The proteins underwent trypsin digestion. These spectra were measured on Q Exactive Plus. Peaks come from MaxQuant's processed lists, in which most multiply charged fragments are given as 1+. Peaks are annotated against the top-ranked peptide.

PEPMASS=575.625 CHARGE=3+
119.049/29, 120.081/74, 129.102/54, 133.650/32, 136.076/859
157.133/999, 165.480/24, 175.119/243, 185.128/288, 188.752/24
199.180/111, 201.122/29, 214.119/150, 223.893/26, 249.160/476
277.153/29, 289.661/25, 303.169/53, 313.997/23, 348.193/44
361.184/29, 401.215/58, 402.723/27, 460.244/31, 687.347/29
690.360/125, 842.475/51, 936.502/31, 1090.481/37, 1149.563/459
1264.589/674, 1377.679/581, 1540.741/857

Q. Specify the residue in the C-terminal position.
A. R, arginine.

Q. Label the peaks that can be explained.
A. 175.119 y1 +R | 401.215 y3 +PE | 460.244 y7(2+) | 1149.563 y9 +TE | 1264.589 y10 +D | 1377.679 y11 +I | 1540.741 y12 +Y | 185.128 b2 +AI | 348.193 b3 +Y | 157.133 a2 | 249.160 int IY-CO | 277.153 int IY | 120.081 imm. F | 136.076 imm. Y

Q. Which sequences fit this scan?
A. AIYIDTENTFRPER
How sure: 99%